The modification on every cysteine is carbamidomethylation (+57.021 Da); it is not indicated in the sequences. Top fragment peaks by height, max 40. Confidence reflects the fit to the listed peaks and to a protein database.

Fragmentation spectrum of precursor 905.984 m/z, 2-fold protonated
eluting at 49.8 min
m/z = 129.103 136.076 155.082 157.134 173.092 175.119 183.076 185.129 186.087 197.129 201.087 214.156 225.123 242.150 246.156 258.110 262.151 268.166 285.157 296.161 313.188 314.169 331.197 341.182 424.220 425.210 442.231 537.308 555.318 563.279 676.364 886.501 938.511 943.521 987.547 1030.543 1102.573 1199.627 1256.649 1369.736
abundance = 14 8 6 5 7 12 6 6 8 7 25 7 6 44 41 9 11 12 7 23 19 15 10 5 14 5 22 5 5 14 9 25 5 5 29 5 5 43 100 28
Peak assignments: y_1 (175.12), y_2 (246.16), y_5 (563.28), y_6 (676.36), y_8 (886.50), y_9 (987.55), y_10 (1102.57), y_11 (1199.63), y_12 (1256.65), y_13 (1369.74), b_2 (201.09), b_3 (314.17), b_4 (442.23), b_5 (555.32), b_2-H2O (183.08), b_3-H2O (296.16), b_4-H2O (424.22), b_5-H2O (537.31), a_2 (173.09), internal GP (155.08), internal AL-CO (157.13), internal AL (185.13), internal LQ-CO (214.16), internal LQ (242.15), internal IGP (268.17), internal ALQ (313.19)
Top hit: EALQIGPDTPIITTDAR 0.99
Mods: none | Bond coverage: 12 of 16 | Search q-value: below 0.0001

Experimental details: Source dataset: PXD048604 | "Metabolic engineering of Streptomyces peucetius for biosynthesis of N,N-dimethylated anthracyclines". Source organism: Streptomyces peucetius subsp. caesius. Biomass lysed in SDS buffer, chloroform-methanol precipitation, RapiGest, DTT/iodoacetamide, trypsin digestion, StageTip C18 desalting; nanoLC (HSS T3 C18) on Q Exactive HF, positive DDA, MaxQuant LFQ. Digested with trypsin. Acquisition details: instrument Q Exactive HF, fragmentation HCD.